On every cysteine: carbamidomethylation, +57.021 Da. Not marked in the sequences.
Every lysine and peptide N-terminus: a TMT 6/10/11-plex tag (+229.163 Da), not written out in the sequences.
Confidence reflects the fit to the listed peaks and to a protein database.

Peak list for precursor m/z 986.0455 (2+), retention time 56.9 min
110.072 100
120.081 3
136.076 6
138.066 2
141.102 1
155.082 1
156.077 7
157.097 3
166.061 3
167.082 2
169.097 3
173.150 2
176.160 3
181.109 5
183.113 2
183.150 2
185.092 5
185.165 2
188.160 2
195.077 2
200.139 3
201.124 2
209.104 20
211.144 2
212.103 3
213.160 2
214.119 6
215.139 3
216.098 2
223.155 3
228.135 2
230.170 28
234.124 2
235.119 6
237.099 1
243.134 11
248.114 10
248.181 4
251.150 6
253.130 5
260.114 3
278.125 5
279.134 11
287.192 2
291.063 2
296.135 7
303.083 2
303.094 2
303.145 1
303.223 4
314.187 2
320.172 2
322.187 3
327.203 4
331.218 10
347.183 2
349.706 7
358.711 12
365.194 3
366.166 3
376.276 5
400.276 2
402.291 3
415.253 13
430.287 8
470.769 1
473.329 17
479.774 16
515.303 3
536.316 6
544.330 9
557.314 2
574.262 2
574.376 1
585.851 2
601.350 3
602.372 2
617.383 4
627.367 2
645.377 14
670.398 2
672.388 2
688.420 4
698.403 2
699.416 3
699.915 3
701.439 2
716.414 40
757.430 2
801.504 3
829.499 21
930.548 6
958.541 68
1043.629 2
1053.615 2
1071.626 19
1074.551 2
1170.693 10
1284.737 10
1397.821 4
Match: TVNTALEIVNLHASPY
P(correct): 0.99
PTMs: only the fixed ones | Molecular formula: C86[13C]4H144N21[15N]O27 | Theoretical neutral mass: 1970.0676 Da | Error: +4.5 ppm
Fragment ions: Imm-H (110.072); b7 (958.541); b5 (716.414); intact tag (230.170); b6 (829.499); HA internal (209.104); b8 (1071.626); b4 (645.377); LE internal (243.134); y2 (279.134); b1 (331.218); b10 (1284.737); b9 (1170.693); b3 (544.330); b2 (430.287); HAS internal (296.135); LH internal (251.150); a7 (930.548); VN internal (214.119); Imm-Y (136.076); HA-CO internal (181.109); HAS-H2O internal (278.125); SP internal (185.092); a1 (303.223); a4 (617.383); IVN internal (327.203); a5 (688.420); b11 (1397.821); LE-CO internal (215.139); y3 (366.166); SP-CO internal (157.097); LHA internal (322.187); NL-CO internal (200.139); NLH internal (365.194); a6 (801.504); LH-CO internal (223.155); a2 (402.291); b4-H2O (627.367); SP-H2O internal (167.082); IV internal (213.160); b5-H2O (698.403); NT internal (216.098); NL internal (228.135); a8 (1043.629); y5 (574.262); IV-CO internal (185.165); b8-H2O (1053.615)

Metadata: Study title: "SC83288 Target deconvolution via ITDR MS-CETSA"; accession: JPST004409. Source species: Plasmodium falciparum. The sample: run type: fraction series; material: live cells; treatment: SC83288 dose series and vehicle (DMSO); thermal challenge temperature: 37 °C; TMT channels: 10-point SC83288 concentration range and DMSO; fraction: 8. Protein digestion was performed with trypsin. Acquisition: HCD on Q Exactive.